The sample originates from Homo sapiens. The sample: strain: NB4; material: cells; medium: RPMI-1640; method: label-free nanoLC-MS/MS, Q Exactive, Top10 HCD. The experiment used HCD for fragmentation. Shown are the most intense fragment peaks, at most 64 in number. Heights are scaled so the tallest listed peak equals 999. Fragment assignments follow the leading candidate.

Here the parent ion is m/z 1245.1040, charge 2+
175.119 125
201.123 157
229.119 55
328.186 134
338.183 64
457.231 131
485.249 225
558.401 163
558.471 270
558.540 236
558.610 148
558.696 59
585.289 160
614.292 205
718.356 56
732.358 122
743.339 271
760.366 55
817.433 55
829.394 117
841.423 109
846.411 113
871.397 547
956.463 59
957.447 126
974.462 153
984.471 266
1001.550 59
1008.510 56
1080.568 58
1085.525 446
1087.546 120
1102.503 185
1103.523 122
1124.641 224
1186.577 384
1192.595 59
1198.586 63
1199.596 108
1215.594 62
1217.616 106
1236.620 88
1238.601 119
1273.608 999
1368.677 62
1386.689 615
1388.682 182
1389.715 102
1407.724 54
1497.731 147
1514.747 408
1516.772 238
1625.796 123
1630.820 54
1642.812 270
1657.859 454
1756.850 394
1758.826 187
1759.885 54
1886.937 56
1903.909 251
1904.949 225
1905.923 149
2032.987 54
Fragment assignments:
ion	m/z
y1+ +R	175.119
y2+ +Y	338.183
y3+ +F	485.249
y4+ +E	614.292
y5+ +E	743.339
y6+ +Q	871.397
y7+ +I	984.471
y8+ +T	1085.525
y9+ +T	1186.577
y10+ +S	1273.608
y11+ +L	1386.689
y12+ +Q	1514.747
y13+ +Q	1642.812
y14+ +N	1756.850
y15+ +F	1903.909
b3+ +VDL	328.186
b4+ +E	457.231
b5+ +Q	585.289
b6+ +F	732.358
b7+ +N	846.411
b8+ +Q	974.462
b9+ +Q	1102.503
b10+ +L	1215.594
y11-H2O+	1368.677
y12-NH3+	1497.731
y13-NH3+	1625.796
b8-H2O+	956.463
b8-NH3+	957.447
b10-NH3+	1198.586
int. LS	201.123
int. DL	229.119
b10-NH3+ M+1	1199.596
Best match: VDLEQFNQQLSTTIQEEFYR selected as M+1
Confidence in the match: 90%
Elemental formula: C110H166N28O38
Calculated mass: 2487.1918 Da
Matched intensity: 65%
Bonds covered: 17 of 19
Protein's organism: Homo sapiens
Measured neutral mass: 2488.193 Da (M+1 peak)
Order taken from the database: V1-L3